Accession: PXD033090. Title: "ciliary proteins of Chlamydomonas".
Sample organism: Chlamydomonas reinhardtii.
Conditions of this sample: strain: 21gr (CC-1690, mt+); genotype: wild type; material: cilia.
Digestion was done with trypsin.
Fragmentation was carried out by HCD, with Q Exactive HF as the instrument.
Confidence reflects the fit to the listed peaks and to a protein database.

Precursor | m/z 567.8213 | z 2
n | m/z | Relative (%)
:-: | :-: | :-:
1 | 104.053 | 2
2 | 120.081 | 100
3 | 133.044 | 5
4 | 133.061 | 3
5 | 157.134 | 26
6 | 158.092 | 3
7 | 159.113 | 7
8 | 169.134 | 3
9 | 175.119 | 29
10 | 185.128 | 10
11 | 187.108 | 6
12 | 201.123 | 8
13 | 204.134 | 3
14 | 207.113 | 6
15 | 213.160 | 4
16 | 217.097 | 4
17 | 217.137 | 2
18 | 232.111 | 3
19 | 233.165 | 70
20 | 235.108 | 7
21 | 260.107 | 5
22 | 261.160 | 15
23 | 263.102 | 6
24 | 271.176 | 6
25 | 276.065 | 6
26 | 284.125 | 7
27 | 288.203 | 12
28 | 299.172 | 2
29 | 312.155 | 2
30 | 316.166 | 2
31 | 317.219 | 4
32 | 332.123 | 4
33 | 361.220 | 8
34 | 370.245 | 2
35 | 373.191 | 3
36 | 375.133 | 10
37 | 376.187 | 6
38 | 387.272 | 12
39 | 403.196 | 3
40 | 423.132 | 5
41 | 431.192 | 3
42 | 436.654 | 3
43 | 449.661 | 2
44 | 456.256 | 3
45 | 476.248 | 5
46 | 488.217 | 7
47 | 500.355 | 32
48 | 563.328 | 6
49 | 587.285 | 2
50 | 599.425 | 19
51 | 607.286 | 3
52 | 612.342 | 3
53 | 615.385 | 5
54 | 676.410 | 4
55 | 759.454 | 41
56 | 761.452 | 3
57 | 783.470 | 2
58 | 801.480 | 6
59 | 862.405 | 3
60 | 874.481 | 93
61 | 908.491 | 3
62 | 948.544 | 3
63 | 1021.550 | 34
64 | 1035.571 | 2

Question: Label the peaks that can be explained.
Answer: 175.119 is y1 | 288.203 is y2 | 387.272 is y3 | 500.355 is y4 | 599.425 is y5 | 759.454 is y6 | 874.481 is y7 | 1021.550 is y8 | 261.160 is b2 | 376.187 is b3 | 158.092 is y1-NH3 | 271.176 is y2-NH3 | 370.245 is y3-NH3 | 233.165 is a2 | 213.160 is VL internal | 232.111 is C(+57.02)V-CO internal | 235.108 is FD-CO internal | 260.107 is C(+57.02)V internal | 263.102 is FD internal | 276.065 is DC(+57.02) internal | 373.191 is C(+57.02)VL internal | 375.133 is DC(+57.02)V internal | 423.132 is FDC(+57.02) internal | 488.217 is DC(+57.02)VL internal | 120.081 is imm. F | 133.044 is imm. C(cam)

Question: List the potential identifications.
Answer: {"IFDC(+57.02)VLVLR": 0.99}

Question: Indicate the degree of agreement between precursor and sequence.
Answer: theoretical_mz=567.8206; error=+1.2 ppm.

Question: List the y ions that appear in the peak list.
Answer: y1, y2, y3, y4, y5, y6, y7 and y8.

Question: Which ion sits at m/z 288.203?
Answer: That's y2 at m/z 288.203, in other words the last 2 residues (LR), charge 1+.